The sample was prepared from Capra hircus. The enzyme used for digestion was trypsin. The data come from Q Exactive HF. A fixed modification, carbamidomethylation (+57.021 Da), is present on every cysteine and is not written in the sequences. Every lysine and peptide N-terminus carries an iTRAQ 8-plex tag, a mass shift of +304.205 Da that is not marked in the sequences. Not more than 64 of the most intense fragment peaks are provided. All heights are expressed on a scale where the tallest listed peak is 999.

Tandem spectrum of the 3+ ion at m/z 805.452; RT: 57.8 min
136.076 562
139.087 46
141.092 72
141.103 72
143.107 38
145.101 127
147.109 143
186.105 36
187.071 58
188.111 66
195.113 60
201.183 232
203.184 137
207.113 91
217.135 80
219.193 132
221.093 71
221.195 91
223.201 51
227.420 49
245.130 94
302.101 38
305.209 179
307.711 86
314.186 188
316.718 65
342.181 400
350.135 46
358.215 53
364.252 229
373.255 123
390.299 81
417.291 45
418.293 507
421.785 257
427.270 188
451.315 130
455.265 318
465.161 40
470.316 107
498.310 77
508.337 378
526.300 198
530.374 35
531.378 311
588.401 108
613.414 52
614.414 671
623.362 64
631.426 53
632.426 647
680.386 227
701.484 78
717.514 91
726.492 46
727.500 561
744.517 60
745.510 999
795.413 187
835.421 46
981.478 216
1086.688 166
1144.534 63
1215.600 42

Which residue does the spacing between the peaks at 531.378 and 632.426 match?
Subtraction gives 101.048, which matches the residue mass of threonine (T) (101.048).

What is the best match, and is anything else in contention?
1. IITIPPFLAYGEDGDGK (99%)

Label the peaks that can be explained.
y1 = 451.315; y2 = 508.337; y3 = 623.362; y4 = 680.386; y5 = 795.413; y7 = 981.478; y8 = 1144.534; y13++ = 835.421; b1 = 418.293; b2 = 531.378; b3 = 632.426; b4 = 745.510; b7 = 1086.688; b3-H2O = 614.414; b4-H2O = 727.500; a1 = 390.299; a4 = 717.514; internal GE = 187.071; internal PP = 195.113; internal PF-CO = 217.135; internal YG = 221.093; internal PF = 245.130; internal PPF = 342.181; internal YGE = 350.135; internal IPPF = 455.265; internal YGED = 465.161; internal PPFLA = 526.300; immonium Y = 136.076; cleaved tag = 305.209

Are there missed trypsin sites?
None.

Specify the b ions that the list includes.
b1, b2, b3, b4 and b7.